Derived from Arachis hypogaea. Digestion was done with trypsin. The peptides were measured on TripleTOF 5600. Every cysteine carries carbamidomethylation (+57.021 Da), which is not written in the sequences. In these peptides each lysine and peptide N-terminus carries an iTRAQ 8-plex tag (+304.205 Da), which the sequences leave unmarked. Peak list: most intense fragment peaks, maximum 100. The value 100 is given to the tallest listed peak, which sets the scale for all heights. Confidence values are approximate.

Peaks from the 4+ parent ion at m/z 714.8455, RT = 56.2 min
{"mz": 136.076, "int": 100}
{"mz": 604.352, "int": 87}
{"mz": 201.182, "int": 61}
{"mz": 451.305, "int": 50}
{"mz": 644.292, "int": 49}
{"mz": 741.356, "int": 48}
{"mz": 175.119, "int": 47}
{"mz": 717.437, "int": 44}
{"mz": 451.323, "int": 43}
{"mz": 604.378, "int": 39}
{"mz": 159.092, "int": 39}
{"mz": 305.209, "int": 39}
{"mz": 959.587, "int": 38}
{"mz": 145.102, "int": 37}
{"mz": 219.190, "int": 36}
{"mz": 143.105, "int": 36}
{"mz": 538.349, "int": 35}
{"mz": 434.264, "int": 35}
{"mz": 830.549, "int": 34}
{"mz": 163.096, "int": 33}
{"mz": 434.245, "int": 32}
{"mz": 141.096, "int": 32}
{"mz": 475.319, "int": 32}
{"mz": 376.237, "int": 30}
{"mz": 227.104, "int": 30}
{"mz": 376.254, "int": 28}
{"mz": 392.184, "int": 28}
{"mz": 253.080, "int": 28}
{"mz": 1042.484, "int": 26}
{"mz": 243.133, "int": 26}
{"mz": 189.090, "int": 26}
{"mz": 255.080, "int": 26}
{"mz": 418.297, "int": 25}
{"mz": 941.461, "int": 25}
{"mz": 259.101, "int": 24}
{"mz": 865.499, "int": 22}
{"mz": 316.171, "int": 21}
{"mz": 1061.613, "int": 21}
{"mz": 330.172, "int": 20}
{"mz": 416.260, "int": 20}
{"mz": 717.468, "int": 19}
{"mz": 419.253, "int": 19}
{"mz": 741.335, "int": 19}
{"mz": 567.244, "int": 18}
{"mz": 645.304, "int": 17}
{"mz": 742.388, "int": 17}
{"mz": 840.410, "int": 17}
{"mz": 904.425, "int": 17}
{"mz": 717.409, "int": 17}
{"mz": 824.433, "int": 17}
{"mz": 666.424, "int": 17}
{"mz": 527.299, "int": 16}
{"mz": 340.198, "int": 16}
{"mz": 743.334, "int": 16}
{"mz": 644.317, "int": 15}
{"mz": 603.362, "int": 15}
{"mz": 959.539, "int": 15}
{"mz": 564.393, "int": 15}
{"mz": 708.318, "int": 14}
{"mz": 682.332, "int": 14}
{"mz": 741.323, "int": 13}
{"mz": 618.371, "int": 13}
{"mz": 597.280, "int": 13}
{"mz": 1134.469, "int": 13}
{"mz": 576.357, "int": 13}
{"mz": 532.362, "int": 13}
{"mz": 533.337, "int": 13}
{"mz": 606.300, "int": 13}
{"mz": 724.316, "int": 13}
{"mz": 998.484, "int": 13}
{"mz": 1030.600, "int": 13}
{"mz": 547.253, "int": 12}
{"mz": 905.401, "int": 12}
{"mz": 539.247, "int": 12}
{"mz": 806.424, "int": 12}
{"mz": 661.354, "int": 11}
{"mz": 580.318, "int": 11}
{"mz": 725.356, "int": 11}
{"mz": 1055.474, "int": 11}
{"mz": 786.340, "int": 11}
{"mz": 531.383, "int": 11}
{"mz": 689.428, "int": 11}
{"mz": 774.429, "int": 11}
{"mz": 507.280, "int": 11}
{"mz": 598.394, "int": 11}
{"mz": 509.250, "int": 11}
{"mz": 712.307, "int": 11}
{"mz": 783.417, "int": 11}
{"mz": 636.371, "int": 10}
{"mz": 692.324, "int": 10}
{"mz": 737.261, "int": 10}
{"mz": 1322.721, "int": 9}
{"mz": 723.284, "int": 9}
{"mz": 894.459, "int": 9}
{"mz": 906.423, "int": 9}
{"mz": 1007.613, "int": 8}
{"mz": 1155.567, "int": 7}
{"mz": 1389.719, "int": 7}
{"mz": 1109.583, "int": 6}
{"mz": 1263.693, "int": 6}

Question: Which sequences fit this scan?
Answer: AVEILEAYEGTLEDDYPPENER
Posterior probability: 99%

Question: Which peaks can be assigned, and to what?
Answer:
Imm-Y 136.076
y1 175.119
b1 376.254
b2 475.319
y4 547.253
PPENE internal 567.244
a3 576.357
b3 604.352
y5 644.292
b4 717.437
y6-NH3 724.316
y6 741.356
y7 904.425
b6 959.587
b7 1030.600
y9 1134.469
b9 1322.721

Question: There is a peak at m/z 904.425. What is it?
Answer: Identity of m/z 904.425: y7 - the last 7 residues (YPPENER), charge 1+.

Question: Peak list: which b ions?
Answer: b1, b2, b3, b4, b6, b7 and b9.

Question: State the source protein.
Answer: N-alpha-acetyltransferase (Ahy_B09g094773, A0A444XCT0), residues 164 to 185; it is shared, with other genes numbering 1.